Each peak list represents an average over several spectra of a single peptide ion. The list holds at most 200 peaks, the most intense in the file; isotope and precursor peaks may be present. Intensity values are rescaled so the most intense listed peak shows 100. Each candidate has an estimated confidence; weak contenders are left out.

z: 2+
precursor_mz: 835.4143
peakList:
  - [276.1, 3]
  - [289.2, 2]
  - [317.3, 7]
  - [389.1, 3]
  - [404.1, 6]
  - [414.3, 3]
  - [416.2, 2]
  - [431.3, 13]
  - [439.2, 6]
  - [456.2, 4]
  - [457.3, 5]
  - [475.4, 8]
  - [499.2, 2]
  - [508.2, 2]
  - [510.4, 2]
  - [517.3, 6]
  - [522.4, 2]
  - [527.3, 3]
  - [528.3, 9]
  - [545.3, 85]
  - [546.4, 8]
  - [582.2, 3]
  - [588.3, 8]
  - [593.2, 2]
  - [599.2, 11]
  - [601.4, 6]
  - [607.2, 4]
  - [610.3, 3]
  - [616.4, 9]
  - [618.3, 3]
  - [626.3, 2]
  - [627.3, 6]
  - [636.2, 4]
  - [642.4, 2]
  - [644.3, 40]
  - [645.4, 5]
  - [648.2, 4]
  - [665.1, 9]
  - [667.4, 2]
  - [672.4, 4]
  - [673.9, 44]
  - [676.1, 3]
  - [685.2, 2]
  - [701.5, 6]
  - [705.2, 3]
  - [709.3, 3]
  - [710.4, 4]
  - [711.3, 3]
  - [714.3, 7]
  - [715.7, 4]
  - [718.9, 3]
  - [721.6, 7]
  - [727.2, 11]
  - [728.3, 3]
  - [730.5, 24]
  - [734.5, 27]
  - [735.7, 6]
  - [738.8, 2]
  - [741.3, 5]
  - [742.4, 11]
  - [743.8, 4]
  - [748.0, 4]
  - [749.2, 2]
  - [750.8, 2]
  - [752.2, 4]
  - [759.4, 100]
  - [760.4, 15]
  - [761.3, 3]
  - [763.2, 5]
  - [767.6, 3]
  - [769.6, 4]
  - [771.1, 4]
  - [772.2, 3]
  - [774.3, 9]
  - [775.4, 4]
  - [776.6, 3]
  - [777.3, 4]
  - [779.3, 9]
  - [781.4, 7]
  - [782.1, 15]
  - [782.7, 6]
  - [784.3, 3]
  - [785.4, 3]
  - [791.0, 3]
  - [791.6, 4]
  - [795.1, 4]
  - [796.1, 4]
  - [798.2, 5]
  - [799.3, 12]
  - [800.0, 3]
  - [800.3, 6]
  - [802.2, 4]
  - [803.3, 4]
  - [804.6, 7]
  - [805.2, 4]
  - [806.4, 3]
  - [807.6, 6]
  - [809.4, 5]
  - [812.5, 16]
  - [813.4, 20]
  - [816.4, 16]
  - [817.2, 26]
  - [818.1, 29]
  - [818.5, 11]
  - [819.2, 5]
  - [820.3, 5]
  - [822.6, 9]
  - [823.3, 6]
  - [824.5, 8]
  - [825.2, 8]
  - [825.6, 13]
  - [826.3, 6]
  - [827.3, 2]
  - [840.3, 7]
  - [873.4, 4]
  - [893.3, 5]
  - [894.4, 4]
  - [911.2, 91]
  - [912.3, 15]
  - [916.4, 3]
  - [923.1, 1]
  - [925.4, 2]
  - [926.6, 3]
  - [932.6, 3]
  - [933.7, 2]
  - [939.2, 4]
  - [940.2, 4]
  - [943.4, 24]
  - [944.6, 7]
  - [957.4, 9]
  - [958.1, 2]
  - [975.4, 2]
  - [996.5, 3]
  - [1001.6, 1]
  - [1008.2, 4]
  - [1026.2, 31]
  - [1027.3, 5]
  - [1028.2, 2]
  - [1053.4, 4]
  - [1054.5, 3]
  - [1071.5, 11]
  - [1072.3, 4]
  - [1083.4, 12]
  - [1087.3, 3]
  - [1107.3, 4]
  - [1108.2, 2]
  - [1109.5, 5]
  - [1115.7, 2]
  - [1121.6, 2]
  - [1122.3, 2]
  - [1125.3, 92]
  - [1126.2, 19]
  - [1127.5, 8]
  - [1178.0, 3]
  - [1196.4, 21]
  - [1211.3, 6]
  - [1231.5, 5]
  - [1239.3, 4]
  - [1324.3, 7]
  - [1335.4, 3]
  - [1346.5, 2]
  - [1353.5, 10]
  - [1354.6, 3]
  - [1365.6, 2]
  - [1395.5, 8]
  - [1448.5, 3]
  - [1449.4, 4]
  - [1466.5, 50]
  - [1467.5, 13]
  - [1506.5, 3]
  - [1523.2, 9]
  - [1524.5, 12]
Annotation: y4 431.3 | y5 +N 545.3 | y6 +V 644.3 | y7 +D 759.4 | y9 +LA 943.4 | y10 +Q 1071.5 | y11 +C(+57.02) 1231.5 | y11++ 616.4 | y12 +D 1346.5 | y12++ 673.9 | y13++ +I 730.5 | b4 439.2 | b5 +C(+57.02) 599.2 | b6 +Q 727.2 | b7 +L 840.3 | b8 +A 911.2 | b9 +D 1026.2 | b10 +V 1125.3 | b12 +NN 1353.5 | b13 +L 1466.5 | y6-H2O 626.3 | y7-H2O 741.3 | y8-NH3 813.4 | y9-H2O 925.4 | b5-NH3 582.2 | b7-NH3 823.3 | b8-H2O 893.3 | b12-H2O 1335.4 | b13-H2O 1448.5 | y5 isotope 546.4 | y6 isotope 645.4 | b6 isotope 728.3 | y7 isotope 760.4 | b8 isotope 912.3 | y9 isotope 944.6 | b9 isotope 1027.3 | y10 isotope 1072.3 | b10 isotope 1126.2 | b12 isotope 1354.6 | b13 isotope 1467.5
Top hit: Q(-17.03)VIDC(+57.02)QLADVNNLGK
Confidence: very high
Modifications: cyclisation to pyroglutamate on Q1 and carbamidomethylation on C5
Calculated monoisotopic mass: 1668.8141 Da
Intensity explained: 53%
Protein: Cytosol aminopeptidase (Lap3, Q68FS4)
Location: 441-455

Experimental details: The sample was prepared from Rattus norvegicus. Tandem mass spectra were obtained by CID. Fragment masses are of low resolution, good to about 0.5 m/z.